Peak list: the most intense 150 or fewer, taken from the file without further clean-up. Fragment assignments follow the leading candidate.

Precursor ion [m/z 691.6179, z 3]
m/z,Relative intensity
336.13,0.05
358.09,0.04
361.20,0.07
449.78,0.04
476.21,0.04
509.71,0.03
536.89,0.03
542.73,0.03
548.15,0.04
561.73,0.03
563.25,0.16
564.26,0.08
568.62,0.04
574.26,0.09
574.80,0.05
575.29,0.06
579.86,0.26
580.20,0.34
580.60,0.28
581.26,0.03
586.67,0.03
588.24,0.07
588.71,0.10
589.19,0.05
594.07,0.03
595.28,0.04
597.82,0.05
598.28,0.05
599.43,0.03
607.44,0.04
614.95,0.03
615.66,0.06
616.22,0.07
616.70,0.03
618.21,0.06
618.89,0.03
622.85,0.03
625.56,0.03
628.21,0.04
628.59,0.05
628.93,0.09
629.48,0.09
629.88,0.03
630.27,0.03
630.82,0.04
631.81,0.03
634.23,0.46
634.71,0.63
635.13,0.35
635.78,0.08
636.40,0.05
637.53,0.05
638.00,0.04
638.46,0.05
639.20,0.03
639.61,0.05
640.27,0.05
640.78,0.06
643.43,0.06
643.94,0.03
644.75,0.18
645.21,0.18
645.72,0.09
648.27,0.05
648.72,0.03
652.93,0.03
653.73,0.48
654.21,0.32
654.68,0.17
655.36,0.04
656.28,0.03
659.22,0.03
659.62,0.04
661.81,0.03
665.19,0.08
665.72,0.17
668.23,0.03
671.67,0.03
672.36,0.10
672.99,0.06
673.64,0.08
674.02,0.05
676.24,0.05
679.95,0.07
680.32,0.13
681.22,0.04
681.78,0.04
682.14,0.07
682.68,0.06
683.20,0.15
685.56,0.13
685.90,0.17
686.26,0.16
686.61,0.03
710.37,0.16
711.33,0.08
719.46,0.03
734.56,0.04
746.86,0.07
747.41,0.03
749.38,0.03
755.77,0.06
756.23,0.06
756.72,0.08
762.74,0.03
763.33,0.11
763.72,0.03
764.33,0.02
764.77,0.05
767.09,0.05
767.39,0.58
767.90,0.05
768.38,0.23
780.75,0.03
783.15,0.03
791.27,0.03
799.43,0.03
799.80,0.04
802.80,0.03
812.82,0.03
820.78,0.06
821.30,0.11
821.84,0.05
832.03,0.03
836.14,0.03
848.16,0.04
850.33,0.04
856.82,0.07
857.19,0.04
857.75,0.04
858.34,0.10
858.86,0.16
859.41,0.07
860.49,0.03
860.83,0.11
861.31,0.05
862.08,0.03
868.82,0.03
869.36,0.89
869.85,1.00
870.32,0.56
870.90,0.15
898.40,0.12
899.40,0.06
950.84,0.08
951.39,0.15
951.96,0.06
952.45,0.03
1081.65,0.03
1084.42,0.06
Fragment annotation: nothing assigned
Sequence: no peptide assigned
Precursor neutral mass: 2071.832 Da

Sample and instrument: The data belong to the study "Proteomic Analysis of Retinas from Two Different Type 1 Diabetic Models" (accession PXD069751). Derived from Mus musculus. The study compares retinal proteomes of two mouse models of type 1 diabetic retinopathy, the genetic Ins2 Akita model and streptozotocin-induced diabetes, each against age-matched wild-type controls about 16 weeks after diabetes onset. Conditions of this sample: material: retina. Digestion protease: trypsin. Spectra from Orbitrap Eclipse, fragmentation method CID. Fragment m/z values are accurate only to about 0.5.